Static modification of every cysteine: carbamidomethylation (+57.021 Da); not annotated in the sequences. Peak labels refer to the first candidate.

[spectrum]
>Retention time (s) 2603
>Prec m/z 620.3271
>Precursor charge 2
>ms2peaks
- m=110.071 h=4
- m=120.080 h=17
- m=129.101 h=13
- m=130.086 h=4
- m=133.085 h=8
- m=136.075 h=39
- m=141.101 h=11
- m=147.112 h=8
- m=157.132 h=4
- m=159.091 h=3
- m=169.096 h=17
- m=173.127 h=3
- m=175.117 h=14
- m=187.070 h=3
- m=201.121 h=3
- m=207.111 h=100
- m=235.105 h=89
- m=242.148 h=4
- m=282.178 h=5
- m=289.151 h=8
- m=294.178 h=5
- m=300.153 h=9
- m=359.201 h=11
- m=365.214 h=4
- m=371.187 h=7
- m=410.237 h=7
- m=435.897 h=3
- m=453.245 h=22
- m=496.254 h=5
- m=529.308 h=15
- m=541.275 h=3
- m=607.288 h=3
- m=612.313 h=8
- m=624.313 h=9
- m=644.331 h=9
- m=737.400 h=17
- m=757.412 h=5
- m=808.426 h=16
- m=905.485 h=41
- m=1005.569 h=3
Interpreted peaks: {"147.112": "y1 +K", "294.178": "y2 +F", "365.214": "y3 +A", "496.254": "y4 +M", "624.313": "y5 +Q", "737.400": "y6 +L", "808.426": "y7 +A", "905.485": "y8 +P", "453.245": "y8(2+)", "235.105": "b2 +AY", "129.101": "y1-H2O", "130.086": "y1-NH3", "607.288": "y5-NH3", "207.111": "a2", "141.101": "int(PA-CO)", "169.096": "int(PA)", "242.148": "int(LQ)", "282.178": "int(PAL)", "410.237": "int(PALQ)", "541.275": "int(PALQM)", "612.313": "int(PALQMA)", "120.080": "immonium F", "136.075": "immonium Y"}
Possible identities:
1. AYVPALQMAFK at M+1 (confidence 90%)
Formula: C59H91N13O14S
Calculated mass: 1237.6529 Da
Matched intensity: 80%
Protein match: DNA-dependent protein kinase catalytic subunit (PRKDC, P78527)
Precursor neutral mass: 1238.640 Da (M+1 peak)
Order taken from the database: A1-Y2

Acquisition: Sample source (organism): Homo sapiens. The sample was digested using trypsin. MS2 fragmentation method: HCD.